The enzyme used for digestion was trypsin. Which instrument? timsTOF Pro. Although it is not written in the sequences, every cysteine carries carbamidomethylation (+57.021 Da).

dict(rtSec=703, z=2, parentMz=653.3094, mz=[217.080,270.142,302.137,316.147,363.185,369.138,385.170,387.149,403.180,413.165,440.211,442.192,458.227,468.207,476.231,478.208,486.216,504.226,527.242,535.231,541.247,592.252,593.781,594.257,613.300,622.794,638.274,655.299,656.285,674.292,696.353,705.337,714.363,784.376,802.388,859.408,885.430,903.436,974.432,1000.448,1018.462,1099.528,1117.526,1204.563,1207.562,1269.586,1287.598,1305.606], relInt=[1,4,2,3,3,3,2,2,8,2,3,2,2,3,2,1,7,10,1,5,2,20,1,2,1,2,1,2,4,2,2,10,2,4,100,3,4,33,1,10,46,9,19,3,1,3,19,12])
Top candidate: TSVDTPLGGDSEK
Certainty: 99%
Modified residues: none; Chemical formula: C53H88N14O24; Calculated mass: 1304.6096 Da; Matched intensity: 84%; Measured neutral mass: 1304.604 Da; Specificity: one end was not made by the enzyme; Order not fixed by the main ion series: S11-K13
Annotation: 217.08 [DT internal], 270.14 [b3-H2O], 316.15 [VDT internal], 363.19 [y3], 385.17 [b4-H2O], 403.18 [b4], 440.21 [PLGGD internal], 476.23 [a5], 478.21 [y4], 486.22 [b5-H2O], 504.23 [b5], 527.24 [PLGGDS internal], 535.23 [y5], 592.25 [y6], 593.78 [y12-H2O++], 696.35 [b7-H2O], 705.34 [y7], 714.36 [b7], 784.38 [y8-H2O], 802.39 [y8], 885.43 [y9-H2O], 903.44 [y9], 1000.45 [y10-H2O], 1018.46 [y10], 1099.53 [y11-H2O], 1117.53 [y11], 1204.56 [y12], 1305.61 [prec]